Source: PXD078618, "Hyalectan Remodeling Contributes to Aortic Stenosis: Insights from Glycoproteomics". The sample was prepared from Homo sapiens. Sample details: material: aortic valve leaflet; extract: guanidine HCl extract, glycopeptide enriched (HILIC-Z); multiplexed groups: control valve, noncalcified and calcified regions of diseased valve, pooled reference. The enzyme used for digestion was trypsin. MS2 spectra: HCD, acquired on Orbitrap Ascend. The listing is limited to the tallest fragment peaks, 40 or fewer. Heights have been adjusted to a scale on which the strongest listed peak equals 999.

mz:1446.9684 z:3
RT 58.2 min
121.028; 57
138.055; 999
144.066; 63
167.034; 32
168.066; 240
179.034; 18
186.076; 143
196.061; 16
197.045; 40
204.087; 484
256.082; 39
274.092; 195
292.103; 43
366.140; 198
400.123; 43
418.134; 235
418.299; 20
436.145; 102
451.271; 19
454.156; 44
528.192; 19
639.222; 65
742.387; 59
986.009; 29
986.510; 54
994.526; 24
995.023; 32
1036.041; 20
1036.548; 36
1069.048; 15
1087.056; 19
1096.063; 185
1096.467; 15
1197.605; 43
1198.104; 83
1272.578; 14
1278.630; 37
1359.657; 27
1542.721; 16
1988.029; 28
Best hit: [TMTpro]-LANLTQGEDQYYLR carrying about 2351 Da of N-glycan of unsettled composition, 90%
Observed mass: 4337.883 Da
Fragment matches:
138.055 → HexNAc fragment
144.066 → HexNAc fragment
168.066 → HexNAc-2H2O
186.076 → HexNAc-H2O
204.087 → HexNAc
274.092 → NeuAc-H2O
292.103 → NeuAc
366.140 → HexHexNAc
418.299 → b1
451.271 → y3
528.192 → Hex2HexNAc
742.387 → y5
994.526 → Y0++
995.023 → Y0++ M+1
1096.063 → Y1++
1197.605 → Y2++
1198.104 → Y2++ M+1
1272.578 → y10
1278.630 → Y3++
1359.657 → Y4++
1988.029 → Y0